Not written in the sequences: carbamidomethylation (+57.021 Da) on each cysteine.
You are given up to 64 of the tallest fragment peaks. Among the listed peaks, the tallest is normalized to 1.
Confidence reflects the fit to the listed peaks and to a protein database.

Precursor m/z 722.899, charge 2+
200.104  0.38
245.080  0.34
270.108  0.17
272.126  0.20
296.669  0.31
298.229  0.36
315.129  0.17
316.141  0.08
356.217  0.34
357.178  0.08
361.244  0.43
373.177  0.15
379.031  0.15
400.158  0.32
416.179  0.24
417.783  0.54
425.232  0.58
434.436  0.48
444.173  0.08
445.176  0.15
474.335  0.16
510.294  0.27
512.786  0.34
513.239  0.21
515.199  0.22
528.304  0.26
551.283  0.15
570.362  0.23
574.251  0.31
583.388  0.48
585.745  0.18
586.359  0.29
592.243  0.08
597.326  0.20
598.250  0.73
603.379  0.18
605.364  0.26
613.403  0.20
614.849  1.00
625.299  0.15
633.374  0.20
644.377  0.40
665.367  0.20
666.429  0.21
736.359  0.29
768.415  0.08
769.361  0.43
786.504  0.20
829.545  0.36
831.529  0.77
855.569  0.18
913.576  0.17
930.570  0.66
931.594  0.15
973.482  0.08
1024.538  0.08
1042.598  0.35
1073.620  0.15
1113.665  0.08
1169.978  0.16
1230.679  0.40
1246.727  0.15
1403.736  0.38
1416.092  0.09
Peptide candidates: {"[Carbamyl]-GVDEATIIEILTK": 0.80}
Observed mass: 1443.783 Da
Fragment ions:
b2	200.104
b3	315.129
internal IIE	356.217
y3	361.244
a4	416.179
b4	444.173
y4	474.335
b6-H2O	598.250
y5	603.379
y11-NH3(2+)	614.849
y7	829.545
y8-NH3	913.576
y8	930.570

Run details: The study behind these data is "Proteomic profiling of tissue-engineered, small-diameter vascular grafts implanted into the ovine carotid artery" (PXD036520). Organism(s): Ovis aries. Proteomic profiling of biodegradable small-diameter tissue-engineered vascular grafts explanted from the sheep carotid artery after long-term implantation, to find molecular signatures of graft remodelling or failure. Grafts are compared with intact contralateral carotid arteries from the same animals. Digested with trypsin. MS/MS acquired on timsTOF Pro.